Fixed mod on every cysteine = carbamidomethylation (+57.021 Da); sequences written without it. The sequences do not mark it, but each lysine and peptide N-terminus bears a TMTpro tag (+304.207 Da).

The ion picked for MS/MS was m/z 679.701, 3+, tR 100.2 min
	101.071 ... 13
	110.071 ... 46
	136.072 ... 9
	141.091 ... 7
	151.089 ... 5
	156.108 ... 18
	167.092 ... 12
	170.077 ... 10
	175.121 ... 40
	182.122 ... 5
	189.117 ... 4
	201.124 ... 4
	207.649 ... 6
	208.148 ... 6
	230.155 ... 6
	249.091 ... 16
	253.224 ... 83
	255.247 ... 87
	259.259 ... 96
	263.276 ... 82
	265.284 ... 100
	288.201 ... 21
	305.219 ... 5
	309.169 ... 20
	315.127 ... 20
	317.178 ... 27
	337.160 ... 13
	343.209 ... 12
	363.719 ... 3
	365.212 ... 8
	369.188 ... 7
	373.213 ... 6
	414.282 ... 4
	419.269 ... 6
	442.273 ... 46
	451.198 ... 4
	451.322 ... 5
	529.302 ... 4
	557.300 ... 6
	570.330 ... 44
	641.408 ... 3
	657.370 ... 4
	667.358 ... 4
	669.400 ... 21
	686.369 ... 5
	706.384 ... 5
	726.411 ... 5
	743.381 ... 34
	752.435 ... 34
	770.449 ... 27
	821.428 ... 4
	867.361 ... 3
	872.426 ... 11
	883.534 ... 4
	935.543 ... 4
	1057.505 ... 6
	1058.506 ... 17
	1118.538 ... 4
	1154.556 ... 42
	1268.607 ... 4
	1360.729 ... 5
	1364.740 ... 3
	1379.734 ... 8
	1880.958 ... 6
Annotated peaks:
- y1 +R, 175.121
- y2 +I, 288.201
- y5 +PWD, 686.369
- y6 +G, 743.381
- y7 +E, 872.426
- y9 +GQ, 1057.505
- y10 +P, 1154.556
- b1 +H, 442.273
- b2 +Q, 570.330
- b3 +V, 669.400
- b4 +T, 770.449
- b5 +L, 883.534
- b4-H2O, 752.435
- b10-H2O++, 667.358
- a1, 414.282
- a3, 641.408
- internal GQE, 315.127
- imm. Q, 101.071
- imm. H, 110.071
Best hit: HQVTLPGQEGPWDIR
Posterior probability: 99%
Modifications: only the fixed ones | Formula: C85[13C]7H142N24[15N]2O26 | Calculated mass: 2036.0764 Da | Share of listed intensity explained: 36% | Backbone bonds with an ion: 11 of 14 | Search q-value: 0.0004 | From protein: Ubiquitin-related modifier 1 (URM1, G3I9Y5) | Taxon: Cricetulus griseus | Precursor neutral mass: 2036.081 Da

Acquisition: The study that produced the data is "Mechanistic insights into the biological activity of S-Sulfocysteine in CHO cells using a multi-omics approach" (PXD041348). The sample material stems from Cricetulus griseus. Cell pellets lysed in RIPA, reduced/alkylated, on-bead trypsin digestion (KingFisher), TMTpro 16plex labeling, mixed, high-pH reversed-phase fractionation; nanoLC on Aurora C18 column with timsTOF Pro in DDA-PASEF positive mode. Sample conditions: run type: fraction series; strain: CHO-K1 GS; material: cells; extract: tryptic peptides, high pH reversed-phase fraction; fraction: fraction 3. Protease: trypsin. Spectrometer: timsTOF Pro.